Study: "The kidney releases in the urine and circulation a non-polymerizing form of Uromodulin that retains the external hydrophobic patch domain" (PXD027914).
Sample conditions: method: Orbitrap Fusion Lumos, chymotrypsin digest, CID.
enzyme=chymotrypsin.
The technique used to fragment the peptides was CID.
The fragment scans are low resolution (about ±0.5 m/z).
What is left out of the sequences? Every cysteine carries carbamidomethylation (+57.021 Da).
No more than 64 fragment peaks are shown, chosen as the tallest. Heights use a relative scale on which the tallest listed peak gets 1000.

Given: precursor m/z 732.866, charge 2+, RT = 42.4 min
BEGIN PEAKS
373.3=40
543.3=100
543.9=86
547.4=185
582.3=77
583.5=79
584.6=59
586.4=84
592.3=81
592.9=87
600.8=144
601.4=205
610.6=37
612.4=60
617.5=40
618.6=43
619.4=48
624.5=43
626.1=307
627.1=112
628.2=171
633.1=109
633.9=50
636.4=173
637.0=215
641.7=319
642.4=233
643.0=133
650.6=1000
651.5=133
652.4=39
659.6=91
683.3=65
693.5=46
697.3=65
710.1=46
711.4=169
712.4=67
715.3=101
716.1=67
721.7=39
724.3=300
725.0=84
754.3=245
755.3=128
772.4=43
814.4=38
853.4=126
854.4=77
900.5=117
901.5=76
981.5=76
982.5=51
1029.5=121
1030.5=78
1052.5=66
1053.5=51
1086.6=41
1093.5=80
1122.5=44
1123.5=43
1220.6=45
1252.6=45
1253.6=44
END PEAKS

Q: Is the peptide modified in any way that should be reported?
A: No reportable modification.

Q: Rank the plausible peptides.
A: {"VDKSRWQEGNVF": 0.99}

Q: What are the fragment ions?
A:
ion	m/z
y6	693.5
y9	1122.5
y10 2+	626.1
y11 2+	683.3
b5	586.4
b6	772.4
b7	900.5
b8	1029.5
b9	1086.6
b9 2+	543.9
b10 2+	600.8
b11 2+	650.6
b6-H2O	754.3
b6-H2O 13C	755.3
b7 13C	901.5
b8 13C	1030.5

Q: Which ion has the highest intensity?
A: The annotation at m/z 650.6 is b11 2+, which stands for the first 11 residues (VDKSRWQEGNV), charge 2+.

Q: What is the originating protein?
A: Immunoglobulin heavy constant gamma 4 (IGHG4, P01861), residues 292 to 303.

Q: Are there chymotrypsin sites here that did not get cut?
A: Missed sites: 1, after W6.